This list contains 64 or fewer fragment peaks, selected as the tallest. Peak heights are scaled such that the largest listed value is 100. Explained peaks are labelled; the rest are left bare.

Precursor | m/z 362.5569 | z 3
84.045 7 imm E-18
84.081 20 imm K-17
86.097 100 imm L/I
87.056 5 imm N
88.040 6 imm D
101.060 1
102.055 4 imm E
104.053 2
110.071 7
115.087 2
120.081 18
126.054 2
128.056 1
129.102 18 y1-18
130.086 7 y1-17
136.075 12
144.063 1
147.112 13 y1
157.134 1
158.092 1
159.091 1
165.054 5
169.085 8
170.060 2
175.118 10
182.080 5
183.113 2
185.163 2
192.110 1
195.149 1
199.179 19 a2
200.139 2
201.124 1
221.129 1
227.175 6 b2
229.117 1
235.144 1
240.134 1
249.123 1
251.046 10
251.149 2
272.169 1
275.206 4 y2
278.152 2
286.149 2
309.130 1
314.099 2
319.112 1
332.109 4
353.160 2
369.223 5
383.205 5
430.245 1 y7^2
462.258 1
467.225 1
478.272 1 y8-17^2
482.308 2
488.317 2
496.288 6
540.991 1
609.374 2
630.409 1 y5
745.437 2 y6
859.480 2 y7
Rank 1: LINDELLKK - confident
Modified residues: none
Calculated monoisotopic mass: 1084.6492 Da
Share of listed intensity explained: 59%
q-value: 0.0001
Organism: Saccharomyces cerevisiae
Measured neutral mass: 1084.649 Da
Residues whose order the peaks leave open: E5-L7

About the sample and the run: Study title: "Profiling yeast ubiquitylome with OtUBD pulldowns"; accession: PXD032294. The sample was taken from Saccharomyces cerevisiae. Proteolysis: trypsin. The peptides were measured on Q Exactive.